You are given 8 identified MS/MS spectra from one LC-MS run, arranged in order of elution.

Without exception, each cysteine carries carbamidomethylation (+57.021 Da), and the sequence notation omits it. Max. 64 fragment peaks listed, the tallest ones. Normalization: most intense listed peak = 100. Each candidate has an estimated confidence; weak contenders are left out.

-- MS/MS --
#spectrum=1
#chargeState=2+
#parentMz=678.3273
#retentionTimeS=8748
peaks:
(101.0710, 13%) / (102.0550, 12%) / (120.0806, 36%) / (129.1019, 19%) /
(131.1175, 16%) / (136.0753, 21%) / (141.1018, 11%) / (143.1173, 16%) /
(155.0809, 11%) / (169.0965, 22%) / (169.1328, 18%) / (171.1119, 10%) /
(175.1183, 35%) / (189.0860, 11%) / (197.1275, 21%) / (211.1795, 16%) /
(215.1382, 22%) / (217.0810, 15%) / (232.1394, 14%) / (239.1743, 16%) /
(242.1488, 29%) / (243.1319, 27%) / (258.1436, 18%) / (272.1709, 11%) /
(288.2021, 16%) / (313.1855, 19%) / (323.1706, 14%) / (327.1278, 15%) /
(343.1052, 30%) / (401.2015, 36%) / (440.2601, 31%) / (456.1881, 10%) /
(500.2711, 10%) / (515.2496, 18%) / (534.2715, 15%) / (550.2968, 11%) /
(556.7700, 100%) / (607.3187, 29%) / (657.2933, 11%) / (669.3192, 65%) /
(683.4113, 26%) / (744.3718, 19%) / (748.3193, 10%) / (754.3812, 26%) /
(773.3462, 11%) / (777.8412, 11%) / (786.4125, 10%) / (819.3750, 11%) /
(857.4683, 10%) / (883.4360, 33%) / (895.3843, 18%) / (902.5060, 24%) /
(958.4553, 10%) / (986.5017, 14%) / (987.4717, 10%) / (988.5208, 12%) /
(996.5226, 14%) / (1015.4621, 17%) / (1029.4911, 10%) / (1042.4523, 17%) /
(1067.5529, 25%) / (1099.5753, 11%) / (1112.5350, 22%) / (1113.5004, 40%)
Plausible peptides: {"QCALEAGWPAPR": "confident, 99%"}
Theoretical neutral mass: 1354.6452 Da
Precursor mass error: -3.8 ppm
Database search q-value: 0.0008
Neutral mass: 1354.640 Da
Annotation: 669.32 is p-H2O++; 175.12 is y1+; 883.44 is y8+; 440.26 is y4+; 343.11 is b3-NH3+; 1067.55 is y10+; 996.52 is y9+; 101.07 is a1+; 102.06 is immonium E; 272.17 is y2+; 456.19 is b4-NH3+

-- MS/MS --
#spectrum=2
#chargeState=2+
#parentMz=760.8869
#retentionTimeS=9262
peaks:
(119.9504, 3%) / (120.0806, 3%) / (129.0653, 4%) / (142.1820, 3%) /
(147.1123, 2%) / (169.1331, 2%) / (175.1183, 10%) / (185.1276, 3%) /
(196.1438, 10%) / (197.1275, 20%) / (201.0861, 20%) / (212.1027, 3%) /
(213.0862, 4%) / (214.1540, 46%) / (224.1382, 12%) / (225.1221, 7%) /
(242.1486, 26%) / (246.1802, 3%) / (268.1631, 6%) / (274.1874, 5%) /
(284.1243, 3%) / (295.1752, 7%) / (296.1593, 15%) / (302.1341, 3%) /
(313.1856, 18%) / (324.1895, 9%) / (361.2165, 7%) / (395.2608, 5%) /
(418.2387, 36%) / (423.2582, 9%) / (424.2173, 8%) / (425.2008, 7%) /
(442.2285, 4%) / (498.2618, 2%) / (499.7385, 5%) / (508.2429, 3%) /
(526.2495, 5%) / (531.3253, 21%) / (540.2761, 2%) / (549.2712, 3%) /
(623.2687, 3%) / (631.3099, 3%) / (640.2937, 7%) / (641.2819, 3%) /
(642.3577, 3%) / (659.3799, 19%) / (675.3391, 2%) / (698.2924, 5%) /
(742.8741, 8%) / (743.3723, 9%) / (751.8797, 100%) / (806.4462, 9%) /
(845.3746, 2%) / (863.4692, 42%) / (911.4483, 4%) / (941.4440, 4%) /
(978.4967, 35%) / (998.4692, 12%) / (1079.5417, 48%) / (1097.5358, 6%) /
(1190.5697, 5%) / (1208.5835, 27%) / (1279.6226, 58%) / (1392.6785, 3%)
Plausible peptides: {"QLAETDGFQLGSVR": "confident, 99%"}
Theoretical neutral mass: 1519.7631 Da
Precursor mass error: -2.5 ppm
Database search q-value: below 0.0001
Neutral mass: 1519.759 Da
Annotation: 751.88 is p-H2O++; 1279.62 is y12+; 1079.54 is y10+; 214.15 is a2+; 863.47 is y8+; 418.24 is y4+; 978.50 is y9+; 1208.58 is y11+; 242.15 is b2+; 531.33 is y5+; 201.09 is int AE; 659.38 is y6+; 313.19 is b3+; 296.16 is b3-NH3+; 224.14 is b2-H2O+; 175.12 is y1+; 806.45 is y7+; 424.22 is b4-H2O+; 225.12 is b2-NH3+; 361.22 is y3+; 425.20 is b4-NH3+; 640.29 is b6-H2O+; 295.18 is b3-H2O+; 526.25 is b5-NH3+; 698.29 is b7-NH3+; 1190.57 is y11-H2O+; 274.19 is y2+; 442.23 is b4+; 284.12 is int AET-H2O; 120.08 is immonium F; 631.31 is y12-H2O++; 302.13 is int AET; 642.36 is y6-NH3+; 185.13 is int LA; 540.28 is y10++

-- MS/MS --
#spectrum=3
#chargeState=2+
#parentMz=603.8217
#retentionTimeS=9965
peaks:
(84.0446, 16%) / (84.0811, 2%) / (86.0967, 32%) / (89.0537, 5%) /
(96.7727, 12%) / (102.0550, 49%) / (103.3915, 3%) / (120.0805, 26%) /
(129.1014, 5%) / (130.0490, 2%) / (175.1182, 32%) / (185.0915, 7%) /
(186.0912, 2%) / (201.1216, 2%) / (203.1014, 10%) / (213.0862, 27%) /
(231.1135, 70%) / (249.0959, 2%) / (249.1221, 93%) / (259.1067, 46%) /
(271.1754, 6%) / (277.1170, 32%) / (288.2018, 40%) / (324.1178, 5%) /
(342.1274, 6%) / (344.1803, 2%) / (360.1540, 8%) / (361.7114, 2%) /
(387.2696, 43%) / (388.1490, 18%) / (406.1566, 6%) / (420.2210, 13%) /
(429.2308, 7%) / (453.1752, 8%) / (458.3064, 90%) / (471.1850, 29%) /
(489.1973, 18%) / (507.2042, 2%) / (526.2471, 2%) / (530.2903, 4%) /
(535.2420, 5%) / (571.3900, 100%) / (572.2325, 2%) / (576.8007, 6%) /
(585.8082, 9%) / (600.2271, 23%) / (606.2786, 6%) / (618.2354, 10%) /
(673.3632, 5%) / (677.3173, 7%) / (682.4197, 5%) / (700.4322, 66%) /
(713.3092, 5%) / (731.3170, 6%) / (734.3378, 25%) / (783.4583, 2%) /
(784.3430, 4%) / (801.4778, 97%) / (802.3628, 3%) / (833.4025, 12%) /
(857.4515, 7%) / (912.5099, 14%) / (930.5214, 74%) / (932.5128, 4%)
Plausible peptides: {"EFETELAVIR": "confident, 99%"}
Theoretical neutral mass: 1205.6292 Da
Precursor mass error: -0.3 ppm
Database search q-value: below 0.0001
Neutral mass: 1205.629 Da
Annotation: 571.39 is y5+; 801.48 is y7+; 249.12 is a2+; 458.31 is y4+; 930.52 is y8+; 700.43 is y6+; 102.06 is a1+; 259.11 is b2-H2O+; 387.27 is y3+; 288.20 is y2+; 175.12 is y1+; 86.10 is immonium L/I; 277.12 is b2+; 120.08 is immonium F; 489.20 is b4-H2O+; 388.15 is b3-H2O+; 84.04 is immonium E-H2O; 912.51 is y8-H2O+; 618.24 is b5-H2O+; 731.32 is b6-H2O+; 406.16 is b3+; 271.18 is y2-NH3+; 682.42 is y6-H2O+; 530.29 is y9-H2O++; 802.36 is b7-H2O+; 344.18 is int TEL; 507.20 is b4+

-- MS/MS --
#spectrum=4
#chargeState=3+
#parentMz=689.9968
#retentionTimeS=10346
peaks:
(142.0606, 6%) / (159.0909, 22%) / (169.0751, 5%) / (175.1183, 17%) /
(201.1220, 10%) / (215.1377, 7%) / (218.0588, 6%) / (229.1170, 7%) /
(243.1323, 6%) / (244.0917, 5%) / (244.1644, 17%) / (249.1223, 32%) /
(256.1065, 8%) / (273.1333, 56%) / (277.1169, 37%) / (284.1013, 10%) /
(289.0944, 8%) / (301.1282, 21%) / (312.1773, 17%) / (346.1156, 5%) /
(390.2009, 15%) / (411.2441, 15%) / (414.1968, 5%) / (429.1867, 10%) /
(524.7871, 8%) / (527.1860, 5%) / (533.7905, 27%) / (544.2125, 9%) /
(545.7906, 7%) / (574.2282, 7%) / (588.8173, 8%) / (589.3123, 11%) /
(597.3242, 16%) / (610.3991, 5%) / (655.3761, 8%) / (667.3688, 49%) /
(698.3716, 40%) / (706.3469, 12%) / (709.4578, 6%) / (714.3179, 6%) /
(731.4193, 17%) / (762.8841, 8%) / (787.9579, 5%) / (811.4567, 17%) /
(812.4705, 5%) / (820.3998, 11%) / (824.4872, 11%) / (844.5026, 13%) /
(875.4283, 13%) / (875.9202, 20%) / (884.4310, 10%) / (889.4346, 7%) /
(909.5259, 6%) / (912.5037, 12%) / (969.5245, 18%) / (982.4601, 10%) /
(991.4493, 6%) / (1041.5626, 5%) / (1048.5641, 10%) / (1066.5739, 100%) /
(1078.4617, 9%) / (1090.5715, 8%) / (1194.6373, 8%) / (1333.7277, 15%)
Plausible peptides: {"NWQDLGCQPGTITWVHR": "confident, 99%"}
Theoretical neutral mass: 2066.9745 Da
Precursor mass error: -2.9 ppm
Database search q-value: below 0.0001
Neutral mass: 2066.969 Da
Annotation: 1066.57 is y9+; 273.13 is a2+; 698.37 is y5+; 533.79 is y9++; 159.09 is immonium W; 301.13 is b2+; 875.92 is y15-NH3++; 969.52 is y8+; 175.12 is y1+; 312.18 is y2+; 811.46 is y6+; 597.32 is y4+; 411.24 is y3+; 875.43 is y15-H2O++; 912.50 is y7+; 706.35 is y12++; 589.31 is y10-NH3++; 820.40 is y14++; 201.12 is int DL-CO; 884.43 is y15++; 284.10 is b2-NH3+; 429.19 is b3+; 1048.56 is y9-H2O+; 544.21 is b4+; 524.79 is y9-H2O++; 1194.64 is y10+; 762.88 is y13++; 289.09 is int CQ; 588.82 is y10-H2O++; 215.14 is int TI; 229.12 is int DL; 714.32 is b6+; 218.06 is int GC; 346.12 is int GCQ; 244.09 is int QD; 527.19 is b4-NH3+; 414.20 is int QDLG

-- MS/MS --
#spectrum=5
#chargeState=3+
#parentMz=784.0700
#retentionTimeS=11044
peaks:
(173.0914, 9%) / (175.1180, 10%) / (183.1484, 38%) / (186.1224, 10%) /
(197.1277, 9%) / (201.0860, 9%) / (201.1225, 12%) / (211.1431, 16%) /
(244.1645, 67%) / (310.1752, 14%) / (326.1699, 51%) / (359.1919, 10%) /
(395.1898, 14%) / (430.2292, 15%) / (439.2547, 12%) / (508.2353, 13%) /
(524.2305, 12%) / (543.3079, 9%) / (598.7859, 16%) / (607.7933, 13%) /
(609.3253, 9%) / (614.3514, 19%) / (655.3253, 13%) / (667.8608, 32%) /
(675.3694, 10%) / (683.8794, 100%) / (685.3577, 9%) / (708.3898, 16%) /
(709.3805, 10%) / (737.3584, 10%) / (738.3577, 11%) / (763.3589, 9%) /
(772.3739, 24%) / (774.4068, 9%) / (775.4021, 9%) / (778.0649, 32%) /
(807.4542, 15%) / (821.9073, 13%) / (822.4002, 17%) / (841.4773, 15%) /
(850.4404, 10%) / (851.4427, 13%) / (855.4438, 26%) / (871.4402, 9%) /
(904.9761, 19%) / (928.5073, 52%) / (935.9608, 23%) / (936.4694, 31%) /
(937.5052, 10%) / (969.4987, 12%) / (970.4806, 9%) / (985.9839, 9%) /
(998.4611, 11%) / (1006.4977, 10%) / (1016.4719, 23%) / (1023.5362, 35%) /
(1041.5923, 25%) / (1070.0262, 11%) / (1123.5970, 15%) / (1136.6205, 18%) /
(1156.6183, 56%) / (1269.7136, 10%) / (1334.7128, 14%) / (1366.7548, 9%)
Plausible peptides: {"[Gln->pyro-Glu]-QLSTEVHTHPTLSEVVEVAYK": "confident, 99%"}
Theoretical neutral mass: 2349.1852 Da
Precursor mass error: +1.2 ppm
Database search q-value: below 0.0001
Neutral mass: 2349.188 Da
Annotation: 1023.54 is y9+; 778.06 is p-H2O+++; 667.86 is y12++; 936.47 is b17++ isotope; 855.44 is y15++; 772.37 is b14++; 1016.47 is b9+; 935.96 is b17++; 904.98 is y16++; 1136.62 is y10+; 708.39 is y6+; 598.79 is b11-H2O++; 807.45 is y7+; 310.18 is y2+; 395.19 is b4-H2O+; 1334.71 is y12+; 607.79 is b11++; 655.33 is b12-H2O++; 821.91 is b15++; 969.50 is y17++; 524.23 is b5-H2O+; 998.46 is b9-H2O+; 1006.50 is y9-NH3+; 871.44 is b16++; 763.36 is b14-H2O++; 197.13 is a2+; 609.33 is y5+

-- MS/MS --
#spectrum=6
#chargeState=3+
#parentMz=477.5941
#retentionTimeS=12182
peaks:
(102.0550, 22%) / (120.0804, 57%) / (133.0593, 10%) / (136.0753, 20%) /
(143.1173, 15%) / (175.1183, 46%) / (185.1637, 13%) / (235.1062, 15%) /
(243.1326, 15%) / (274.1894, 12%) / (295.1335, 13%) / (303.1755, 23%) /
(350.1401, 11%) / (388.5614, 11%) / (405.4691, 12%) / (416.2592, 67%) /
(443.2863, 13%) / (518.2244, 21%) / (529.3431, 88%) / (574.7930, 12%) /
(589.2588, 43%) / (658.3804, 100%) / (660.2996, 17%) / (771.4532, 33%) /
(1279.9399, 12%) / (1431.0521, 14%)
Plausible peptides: {"M[Oxidation]ELQAALELLQR": "confident, 99%"}
Theoretical neutral mass: 1429.7599 Da
Precursor mass error: +0.4 ppm
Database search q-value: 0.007
Neutral mass: 1429.760 Da
Annotation: 658.38 is y5+; 529.34 is y4+; 416.26 is y3+; 175.12 is y1+; 589.26 is b5+; 303.18 is y2+; 102.06 is immonium E; 518.22 is b4+; 660.30 is b6+; 243.13 is int EL

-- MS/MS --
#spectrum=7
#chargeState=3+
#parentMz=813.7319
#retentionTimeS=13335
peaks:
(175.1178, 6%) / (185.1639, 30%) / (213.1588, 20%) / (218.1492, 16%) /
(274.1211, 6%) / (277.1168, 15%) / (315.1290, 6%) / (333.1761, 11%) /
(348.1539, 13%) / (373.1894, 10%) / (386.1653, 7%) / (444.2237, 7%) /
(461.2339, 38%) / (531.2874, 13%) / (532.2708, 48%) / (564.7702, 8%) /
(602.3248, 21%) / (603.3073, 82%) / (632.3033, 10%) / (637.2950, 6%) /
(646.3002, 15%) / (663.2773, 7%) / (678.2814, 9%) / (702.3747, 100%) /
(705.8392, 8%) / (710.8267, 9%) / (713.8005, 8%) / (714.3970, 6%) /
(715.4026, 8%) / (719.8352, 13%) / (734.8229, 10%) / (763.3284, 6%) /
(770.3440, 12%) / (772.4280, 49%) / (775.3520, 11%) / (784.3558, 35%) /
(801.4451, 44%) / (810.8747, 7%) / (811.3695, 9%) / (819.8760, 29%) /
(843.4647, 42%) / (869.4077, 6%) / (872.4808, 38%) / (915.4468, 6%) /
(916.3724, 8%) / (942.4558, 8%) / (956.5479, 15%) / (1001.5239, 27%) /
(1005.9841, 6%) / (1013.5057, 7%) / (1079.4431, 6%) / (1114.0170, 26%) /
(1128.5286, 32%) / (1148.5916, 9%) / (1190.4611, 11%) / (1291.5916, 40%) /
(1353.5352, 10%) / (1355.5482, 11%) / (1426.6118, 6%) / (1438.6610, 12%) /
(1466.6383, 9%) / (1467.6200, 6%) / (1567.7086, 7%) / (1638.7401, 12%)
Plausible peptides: {"VLTDERPMADYFEAVVAAGADAK": "confident, 99%"}
Theoretical neutral mass: 2438.1788 Da
Precursor mass error: -2.0 ppm
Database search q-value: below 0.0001
Neutral mass: 2438.174 Da
Annotation: 702.37 is y8+; 603.31 is y7+; 532.27 is y6+; 801.45 is y9+; 1291.59 is b11+; 872.48 is y10+; 461.23 is y5+; 784.36 is b13++; 1128.53 is b10+; 185.16 is a2+; 819.88 is b14++; 1001.52 is y11+; 1114.02 is y21++; 213.16 is b2+; 218.15 is y2+; 277.12 is int FE; 646.30 is b11++; 719.84 is b12++; 348.15 is int FEA; 1638.74 is b14+; 1438.66 is b12+; 775.35 is b13-H2O++; 333.18 is y3+; 1148.59 is y12+; 710.83 is b12-H2O++; 811.37 is b14-H2O++ isotope; 564.77 is b10++; 1013.51 is b9+; 810.87 is b14-H2O++; 1567.71 is b13+; 1005.98 is y19++; 315.13 is int AGAD; 869.41 is b15++; 637.30 is b11-H2O++

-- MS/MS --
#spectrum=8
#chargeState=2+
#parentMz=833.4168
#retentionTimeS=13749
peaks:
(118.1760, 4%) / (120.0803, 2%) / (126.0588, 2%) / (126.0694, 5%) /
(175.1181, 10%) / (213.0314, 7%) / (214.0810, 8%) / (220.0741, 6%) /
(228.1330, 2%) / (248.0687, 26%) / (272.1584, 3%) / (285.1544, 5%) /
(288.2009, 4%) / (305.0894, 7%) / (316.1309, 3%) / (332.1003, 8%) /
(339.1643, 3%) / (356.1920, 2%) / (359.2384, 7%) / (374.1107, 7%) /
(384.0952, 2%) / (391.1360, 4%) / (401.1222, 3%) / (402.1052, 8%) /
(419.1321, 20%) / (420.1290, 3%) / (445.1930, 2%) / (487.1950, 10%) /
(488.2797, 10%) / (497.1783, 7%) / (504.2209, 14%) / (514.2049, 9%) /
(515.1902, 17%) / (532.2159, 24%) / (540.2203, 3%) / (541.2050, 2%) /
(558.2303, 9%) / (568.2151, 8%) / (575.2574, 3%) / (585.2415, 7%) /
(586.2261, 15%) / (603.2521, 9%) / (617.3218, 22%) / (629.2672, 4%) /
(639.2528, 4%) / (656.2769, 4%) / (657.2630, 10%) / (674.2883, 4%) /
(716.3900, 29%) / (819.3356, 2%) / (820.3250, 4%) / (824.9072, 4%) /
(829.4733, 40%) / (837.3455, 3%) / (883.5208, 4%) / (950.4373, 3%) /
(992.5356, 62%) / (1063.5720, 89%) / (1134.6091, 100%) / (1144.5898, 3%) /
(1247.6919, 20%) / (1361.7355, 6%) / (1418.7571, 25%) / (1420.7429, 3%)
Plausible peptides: {"SCGNLAAYLVEEALR": "confident, 99%"}
Theoretical neutral mass: 1664.8192 Da
Precursor mass error: -0.1 ppm
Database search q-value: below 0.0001
Neutral mass: 1664.819 Da
Annotation: 1134.61 is y10+; 1063.57 is y9+; 992.54 is y8+; 829.47 is y7+; 716.39 is y6+; 248.07 is b2+; 1418.76 is y13+; 532.22 is b5+; 617.32 is y5+; 419.13 is b4+; 1247.69 is y11+; 515.19 is b5-NH3+; 586.23 is b6-NH3+; 504.22 is a5+; 657.26 is b7-NH3+; 488.28 is y4+; 175.12 is y1+; 603.25 is b6+; 514.20 is b5-H2O+; 402.11 is b4-NH3+; 332.10 is int CGN; 585.24 is b6-H2O+; 359.24 is y3+; 305.09 is b3+; 1361.74 is y12+; 220.07 is a2+; 285.15 is int GNL; 820.33 is b8-NH3+; 288.20 is y2+; 656.28 is b7-H2O+; 674.29 is b7+; 391.14 is a4+; 575.26 is a6+; 401.12 is b4-H2O+; 837.35 is b8+; 950.44 is b9+; 356.19 is int GNLA; 228.13 is int NL; 819.34 is b8-H2O+

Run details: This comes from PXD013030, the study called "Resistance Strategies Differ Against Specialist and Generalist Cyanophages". Sample conditions: organism: Synechococcus; treatment: cyanophage infection. Enzymatic digestion was performed using trypsin. The fragmentation method was HCD, and the measurements were made on Q Exactive.